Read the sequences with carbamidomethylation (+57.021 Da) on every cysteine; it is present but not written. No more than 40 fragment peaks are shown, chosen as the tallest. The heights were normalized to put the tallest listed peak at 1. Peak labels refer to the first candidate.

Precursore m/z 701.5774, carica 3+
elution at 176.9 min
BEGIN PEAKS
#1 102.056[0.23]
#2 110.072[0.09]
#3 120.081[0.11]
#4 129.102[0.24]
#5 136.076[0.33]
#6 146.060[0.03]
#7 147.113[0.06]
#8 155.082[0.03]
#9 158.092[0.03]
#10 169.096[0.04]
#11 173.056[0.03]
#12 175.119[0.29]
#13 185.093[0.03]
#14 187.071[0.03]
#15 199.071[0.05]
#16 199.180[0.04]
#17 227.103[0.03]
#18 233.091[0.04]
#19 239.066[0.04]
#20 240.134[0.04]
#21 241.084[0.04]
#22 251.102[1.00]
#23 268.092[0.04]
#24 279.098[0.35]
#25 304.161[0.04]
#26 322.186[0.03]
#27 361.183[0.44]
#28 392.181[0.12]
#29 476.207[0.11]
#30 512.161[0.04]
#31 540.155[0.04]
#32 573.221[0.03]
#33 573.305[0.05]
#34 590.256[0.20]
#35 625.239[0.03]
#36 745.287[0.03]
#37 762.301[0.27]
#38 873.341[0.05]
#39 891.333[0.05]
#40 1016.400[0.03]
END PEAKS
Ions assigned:
mz,ion
175.12,y1+ +R
304.16,y2+ +E
361.18,y3+ +G
476.21,y4+ +D
590.26,y5+ +N
762.30,y7+ +GD
279.10,b2+ +DY
392.18,b3+ +L
158.09,y1-NH3+
573.22,y5-NH3+
873.34,y8-H2O+
251.10,a2+
173.06,GD internal
187.07,EG internal
102.06,E immonium
136.08,Y immonium
Leading candidate: DYLLS(ph)ES(ph)EDEGDNDGER
Confidence: almost certain
PTMs: phosphorylation on S5 and phosphorylation on S7
Molecular formula: C77H117N21O44P2
Precursor mass error: +3.1 ppm
Share of listed intensity explained: 74%
Bonds covered: 8 of 16
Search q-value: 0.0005
Precursor neutral mass: 2101.710 Da
Stretches of unproven order: D1-Y2, L4-E10, G11-D12

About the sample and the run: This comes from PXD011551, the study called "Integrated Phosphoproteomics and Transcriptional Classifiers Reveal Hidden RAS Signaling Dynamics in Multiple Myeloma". Sampled organism(s): Homo sapiens. Phosphoproteomics of human multiple myeloma cell lines to study RAS-related signaling. Here two lines, MM.1S and AMO-1, are profiled in three biological replicates each, label-free. Digestion protease: trypsin. Instrument: Q Exactive Plus, HCD.